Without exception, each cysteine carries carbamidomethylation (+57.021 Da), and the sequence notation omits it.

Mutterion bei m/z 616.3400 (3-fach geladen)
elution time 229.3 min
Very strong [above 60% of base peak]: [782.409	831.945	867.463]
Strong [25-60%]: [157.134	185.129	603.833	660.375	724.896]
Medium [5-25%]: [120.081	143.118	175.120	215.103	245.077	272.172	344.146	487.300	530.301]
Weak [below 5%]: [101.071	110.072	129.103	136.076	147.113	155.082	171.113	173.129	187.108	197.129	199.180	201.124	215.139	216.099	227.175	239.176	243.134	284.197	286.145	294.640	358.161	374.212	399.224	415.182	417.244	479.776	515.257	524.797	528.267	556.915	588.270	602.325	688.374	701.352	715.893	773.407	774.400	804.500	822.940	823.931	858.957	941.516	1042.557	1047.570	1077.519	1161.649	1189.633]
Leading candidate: IAVDELFTSLRDIAGAR
Confidence in the match: almost certain
Calculated monoisotopic mass: 1845.9949 Da | Protein match: Sec1 family domain-containing protein 2 (SCFD2, Q8WU76) | Position in protein: 535-551 | Organism: Homo sapiens | Order taken from the database: S9-R11, A14-A16
Matched peaks: 120.081 is imm. F | 143.118 is internal AV-CO | 157.134 is a(2) | 171.113 is internal AV | 173.129 is internal SL-CO | 175.120 is y(1) | 185.129 is b(2) | 187.108 is internal VD-CO | 201.124 is internal SL | 215.103 is internal VD | 215.139 is internal EL-CO | 243.134 is internal EL | 245.077 is internal DE | 284.197 is b(3) | 344.146 is internal VDE | 358.161 is internal DEL | 374.212 is y(4) | 399.224 is b(4) | 415.182 is internal AVDE | 479.776 is y(9)++ | 487.300 is y(5) | 528.267 is b(5) | 530.301 is y(10)++ | 602.325 is y(6) | 603.833 is y(11)++ | 660.375 is y(12)++ | 715.893 is y(13)-H2O++ | 724.896 is y(13)++ | 773.407 is y(14)-H2O++ | 782.409 is y(14)++ | 822.940 is y(15)-H2O++ | 831.945 is y(15)++ | 858.957 is y(16)-NH3++ | 867.463 is y(16)++ | 941.516 is y(9)-NH3 | 1042.557 is y(10)-NH3 | 1189.633 is y(11)-NH3

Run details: The biological material was derived from Homo sapiens. Recorded for this sample: material: cells; extract: HLA class I bound peptides (immunoprecipitation); fraction: SCX fraction 3. Fragment ions were generated by HCD.